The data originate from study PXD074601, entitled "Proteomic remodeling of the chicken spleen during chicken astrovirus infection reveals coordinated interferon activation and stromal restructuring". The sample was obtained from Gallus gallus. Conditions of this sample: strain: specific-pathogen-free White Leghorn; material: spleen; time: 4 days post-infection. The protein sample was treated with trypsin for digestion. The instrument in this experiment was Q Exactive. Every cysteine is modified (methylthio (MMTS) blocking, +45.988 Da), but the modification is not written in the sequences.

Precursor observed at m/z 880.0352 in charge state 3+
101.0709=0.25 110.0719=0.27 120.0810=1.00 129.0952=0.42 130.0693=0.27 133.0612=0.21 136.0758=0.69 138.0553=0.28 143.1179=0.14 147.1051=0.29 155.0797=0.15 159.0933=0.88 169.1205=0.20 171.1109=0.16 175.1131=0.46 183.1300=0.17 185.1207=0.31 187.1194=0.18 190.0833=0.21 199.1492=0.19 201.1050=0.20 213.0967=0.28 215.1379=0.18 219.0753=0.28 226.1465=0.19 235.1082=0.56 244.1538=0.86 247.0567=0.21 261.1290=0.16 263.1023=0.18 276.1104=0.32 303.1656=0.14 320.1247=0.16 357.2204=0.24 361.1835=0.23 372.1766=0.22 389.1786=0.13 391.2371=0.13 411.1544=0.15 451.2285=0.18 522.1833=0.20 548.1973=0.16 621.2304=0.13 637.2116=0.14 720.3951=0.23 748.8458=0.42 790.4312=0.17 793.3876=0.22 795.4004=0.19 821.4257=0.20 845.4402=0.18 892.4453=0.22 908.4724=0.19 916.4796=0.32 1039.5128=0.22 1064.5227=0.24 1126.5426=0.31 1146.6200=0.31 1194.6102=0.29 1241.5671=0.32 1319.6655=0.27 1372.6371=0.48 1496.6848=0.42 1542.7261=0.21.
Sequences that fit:
1. DFGWDPCFQPDGYDQTYAELPK, probability 0.90
PTMs: only the fixed ones
Chemical formula: C120H160N26O38S2
Theoretical neutral mass: 2637.0828 Da
Precursor mass error: +0.4 ppm
Intensity explained: 31%
From protein: Inosine triphosphate pyrophosphatase (ITPA, F1NLH9)
Protein positions: 147-168
Taxon: Gallus gallus
Peak labels: y(6) 720.3951; y(9) 1064.5227; y(13) 1496.6848; y(13) 2+ 748.8458; b(2) 263.1023; b(3) 320.1247; b(5) 621.2304; a(2) 235.1082; internal-PCFQ 522.1833; internal-PDGYD 548.1973; imm. Q 101.0709; imm. F 120.0810; imm. Y 136.0758; imm. W 159.0933